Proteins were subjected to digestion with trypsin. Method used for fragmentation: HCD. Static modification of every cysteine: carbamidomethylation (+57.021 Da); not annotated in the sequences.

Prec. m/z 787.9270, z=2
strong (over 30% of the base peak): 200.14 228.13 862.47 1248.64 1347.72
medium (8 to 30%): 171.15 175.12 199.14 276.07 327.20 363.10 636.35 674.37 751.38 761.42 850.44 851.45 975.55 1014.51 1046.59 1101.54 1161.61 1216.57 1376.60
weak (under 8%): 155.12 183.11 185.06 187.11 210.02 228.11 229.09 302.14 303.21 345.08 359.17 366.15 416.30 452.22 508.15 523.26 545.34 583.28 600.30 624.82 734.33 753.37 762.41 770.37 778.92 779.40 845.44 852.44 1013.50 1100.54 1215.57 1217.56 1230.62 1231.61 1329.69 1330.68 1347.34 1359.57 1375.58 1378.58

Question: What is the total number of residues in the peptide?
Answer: The peptide is 14 residues long.

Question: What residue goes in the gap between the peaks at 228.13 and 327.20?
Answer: It works out to 99.07, which fits valine (V) (residue mass 99.07).

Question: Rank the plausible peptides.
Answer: NIVSDALTSEEIKR (confidence 0.99)

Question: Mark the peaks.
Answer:
y1+	175.12
y2+	303.21
y3+	416.30
y4+	545.34
y6+	761.42
y7+	862.47
y8+	975.55
y9+	1046.59
y10+	1161.61
y11+	1248.64
y11++	624.82
y12+	1347.72
y12++	674.37
b2+	228.13
b3+	327.20
b6+	600.30
y7-NH3+	845.44
y11-H2O+	1230.62
y11-NH3+	1231.61
y12-H2O+	1329.69
y12-NH3+	1330.68
b6-NH3+	583.28
b10-NH3+	1013.50
a2+	200.14
p-H2O++	778.92
p-NH3++	779.40
int VS	187.11
int VSD	302.14
Probably co-isolated: VVCDSYVDLAYNR (2+), giving b2+ 199.14, b3+ 359.17, y4+ 523.26, y5+ 636.35, y6+ 751.38, y7+ 850.44, y9+ 1100.54, y10+ 1215.57